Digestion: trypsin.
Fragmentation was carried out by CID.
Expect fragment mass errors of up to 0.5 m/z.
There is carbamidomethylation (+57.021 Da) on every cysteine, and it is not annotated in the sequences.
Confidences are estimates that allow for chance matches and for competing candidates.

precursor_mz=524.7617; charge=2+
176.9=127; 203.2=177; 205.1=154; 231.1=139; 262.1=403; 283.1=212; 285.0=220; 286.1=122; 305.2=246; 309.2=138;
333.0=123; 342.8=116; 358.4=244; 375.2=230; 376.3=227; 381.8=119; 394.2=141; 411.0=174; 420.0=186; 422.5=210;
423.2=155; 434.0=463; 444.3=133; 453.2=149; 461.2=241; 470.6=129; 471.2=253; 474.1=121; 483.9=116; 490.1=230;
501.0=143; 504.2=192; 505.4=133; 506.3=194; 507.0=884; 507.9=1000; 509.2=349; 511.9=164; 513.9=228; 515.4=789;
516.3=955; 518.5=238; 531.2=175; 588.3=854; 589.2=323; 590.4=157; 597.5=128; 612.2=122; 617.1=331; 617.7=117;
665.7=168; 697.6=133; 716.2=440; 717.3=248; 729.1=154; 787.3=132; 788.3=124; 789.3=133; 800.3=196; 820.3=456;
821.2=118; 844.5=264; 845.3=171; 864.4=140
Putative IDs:
* GFGAQGGVAER: 99%
Modified residues: none
Molecular formula: C44H69N15O15
Theoretical neutral mass: 1047.5098 Da
Error: -0.9 ppm
Intensity explained: 31%
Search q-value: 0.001
What each peak is:
ion	m/z
y3	375.2
y4	474.1
y5	531.2
y6	588.3
y7	716.2
y8	787.3
y8 2+	394.2
y9	844.5
b2	205.1
b3	262.1
b5	461.2
a4	305.2
precursor-H2O 2+	515.4
y6 isotope	589.2
y7 isotope	717.3
y9 isotope	845.3